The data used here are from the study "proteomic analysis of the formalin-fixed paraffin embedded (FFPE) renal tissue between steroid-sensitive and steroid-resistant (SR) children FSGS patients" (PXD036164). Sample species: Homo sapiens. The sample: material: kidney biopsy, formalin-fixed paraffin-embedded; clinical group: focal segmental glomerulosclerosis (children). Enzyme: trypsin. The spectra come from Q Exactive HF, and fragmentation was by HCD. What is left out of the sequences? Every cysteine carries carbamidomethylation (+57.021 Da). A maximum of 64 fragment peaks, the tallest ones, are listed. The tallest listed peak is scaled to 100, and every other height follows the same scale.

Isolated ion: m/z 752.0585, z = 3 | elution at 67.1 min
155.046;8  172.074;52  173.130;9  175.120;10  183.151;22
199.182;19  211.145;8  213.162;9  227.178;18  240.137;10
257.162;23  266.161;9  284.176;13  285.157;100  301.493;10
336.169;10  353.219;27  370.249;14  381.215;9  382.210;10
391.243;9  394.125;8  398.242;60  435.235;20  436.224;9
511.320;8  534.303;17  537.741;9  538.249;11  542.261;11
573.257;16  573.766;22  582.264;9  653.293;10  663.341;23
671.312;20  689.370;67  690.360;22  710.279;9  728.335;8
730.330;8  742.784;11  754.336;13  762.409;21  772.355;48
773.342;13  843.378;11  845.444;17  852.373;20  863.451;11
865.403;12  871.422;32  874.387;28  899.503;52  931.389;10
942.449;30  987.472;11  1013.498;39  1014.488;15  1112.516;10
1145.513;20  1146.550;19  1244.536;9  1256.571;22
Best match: no reliable match
Neutral mass: 2253.154 Da